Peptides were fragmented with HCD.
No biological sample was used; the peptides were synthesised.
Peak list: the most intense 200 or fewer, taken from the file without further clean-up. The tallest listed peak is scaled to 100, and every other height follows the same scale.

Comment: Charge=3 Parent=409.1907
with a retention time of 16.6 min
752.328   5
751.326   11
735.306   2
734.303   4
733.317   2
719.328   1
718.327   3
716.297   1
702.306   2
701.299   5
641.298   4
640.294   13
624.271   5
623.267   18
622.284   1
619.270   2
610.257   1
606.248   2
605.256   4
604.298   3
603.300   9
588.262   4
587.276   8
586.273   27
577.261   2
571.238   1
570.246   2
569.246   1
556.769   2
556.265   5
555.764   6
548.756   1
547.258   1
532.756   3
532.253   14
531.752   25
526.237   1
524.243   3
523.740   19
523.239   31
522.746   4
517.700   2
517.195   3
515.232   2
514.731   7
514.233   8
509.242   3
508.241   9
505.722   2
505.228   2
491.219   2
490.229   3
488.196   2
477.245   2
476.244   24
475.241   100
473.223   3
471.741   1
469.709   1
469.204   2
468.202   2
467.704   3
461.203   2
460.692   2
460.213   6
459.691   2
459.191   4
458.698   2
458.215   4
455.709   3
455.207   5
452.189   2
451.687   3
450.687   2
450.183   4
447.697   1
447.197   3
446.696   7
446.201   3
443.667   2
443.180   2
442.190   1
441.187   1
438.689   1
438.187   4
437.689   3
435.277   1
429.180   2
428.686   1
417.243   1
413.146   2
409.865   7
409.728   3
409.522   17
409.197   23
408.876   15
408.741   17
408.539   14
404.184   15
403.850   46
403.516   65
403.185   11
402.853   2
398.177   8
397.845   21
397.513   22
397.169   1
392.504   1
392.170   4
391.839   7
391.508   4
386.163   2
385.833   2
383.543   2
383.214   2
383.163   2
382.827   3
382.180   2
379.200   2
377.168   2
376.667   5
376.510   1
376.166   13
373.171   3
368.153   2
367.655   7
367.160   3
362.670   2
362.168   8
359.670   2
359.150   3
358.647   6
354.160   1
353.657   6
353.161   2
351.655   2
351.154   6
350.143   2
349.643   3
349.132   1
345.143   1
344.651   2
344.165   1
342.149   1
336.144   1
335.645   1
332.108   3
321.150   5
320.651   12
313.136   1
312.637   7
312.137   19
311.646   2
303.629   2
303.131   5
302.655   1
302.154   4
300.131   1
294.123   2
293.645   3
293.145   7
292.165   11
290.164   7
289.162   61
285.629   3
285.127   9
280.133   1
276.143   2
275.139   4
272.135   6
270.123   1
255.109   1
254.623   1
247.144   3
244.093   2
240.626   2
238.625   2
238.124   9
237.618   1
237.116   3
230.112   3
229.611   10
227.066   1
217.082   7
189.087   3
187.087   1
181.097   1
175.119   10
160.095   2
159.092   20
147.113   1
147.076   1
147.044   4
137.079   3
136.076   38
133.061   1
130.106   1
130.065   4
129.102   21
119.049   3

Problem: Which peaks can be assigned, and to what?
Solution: [(175.119, "y1"), (289.162, "y2"), (475.241, "y3"), (238.124, "y3++"), (603.300, "y4"), (302.154, "y4++"), (718.327, "y5"), (359.670, "y5++"), (467.704, "y7++"), (531.752, "y8++"), (292.165, "b2"), (379.200, "b3"), (508.241, "b4"), (254.623, "b4++"), (623.267, "b5"), (312.137, "b5++"), (751.326, "b6"), (376.166, "b6++"), (469.204, "b7++"), (272.135, "y2-NH3"), (458.215, "y3-NH3"), (229.611, "y3-NH3++"), (586.273, "y4-NH3"), (701.299, "y5-NH3"), (351.154, "y5-NH3++"), (458.698, "y7-H2O++"), (459.191, "y7-NH3++"), (522.746, "y8-H2O++"), (523.239, "y8-NH3++"), (275.139, "b2-NH3"), (362.168, "b3-NH3"), (181.097, "b3-H2O++"), (490.229, "b4-H2O"), (605.256, "b5-H2O"), (303.131, "b5-H2O++"), (733.317, "b6-H2O"), (734.303, "b6-NH3"), (367.160, "b6-H2O++"), (367.655, "b6-NH3++"), (403.185, "precursor-H2O+++"), (403.516, "precursor-NH3+++"), (189.087, "int SE-CO"), (217.082, "int SE"), (244.093, "int DQ"), (332.108, "int SED"), (136.076, "imm. Y"), (159.092, "imm. W"), (137.079, "imm. Y iso1"), (160.095, "imm. W iso1"), (230.112, "y3-NH3++ iso1"), (238.625, "y3++ iso1"), (276.143, "b2-NH3 iso1"), (290.164, "y2 iso1"), (302.655, "y4++ iso1"), (312.637, "b5++ iso1"), (313.136, "b5++ iso2"), (351.655, "y5-NH3++ iso1"), (368.153, "b6-NH3++ iso1"), (376.667, "b6++ iso1"), (377.168, "b6++ iso2"), (403.850, "precursor-NH3+++ iso1"), (404.184, "precursor-NH3+++ iso2"), (459.691, "y7-NH3++ iso1"), (468.202, "y7++ iso1"), (469.709, "b7++ iso1"), (476.244, "y3 iso1"), (477.245, "y3 iso2"), (509.242, "b4 iso1"), (523.740, "y8-NH3++ iso1"), (524.243, "y8-NH3++ iso2"), (532.253, "y8++ iso1"), (532.756, "y8++ iso2"), (587.276, "y4-NH3 iso1"), (604.298, "y4 iso1"), (624.271, "b5 iso1"), (702.306, "y5-NH3 iso1"), (719.328, "y5 iso1"), (735.306, "b6-NH3 iso1"), (752.328, "b6 iso1")]

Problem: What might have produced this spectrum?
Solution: YKSEDQWNR
Estimated confidence: 99%

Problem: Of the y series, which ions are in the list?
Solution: y1, y2, y3, y4, y5, y7 and y8.

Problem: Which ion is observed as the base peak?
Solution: The annotation at m/z 475.241 is y3, which stands for the last 3 residues (WNR), charge 1+.

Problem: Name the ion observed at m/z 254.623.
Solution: Identity of m/z 254.623: b4++ - the first 4 residues (YKSE), charge 2+.

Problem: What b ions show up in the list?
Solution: b2, b3, b4, b5, b6 and b7.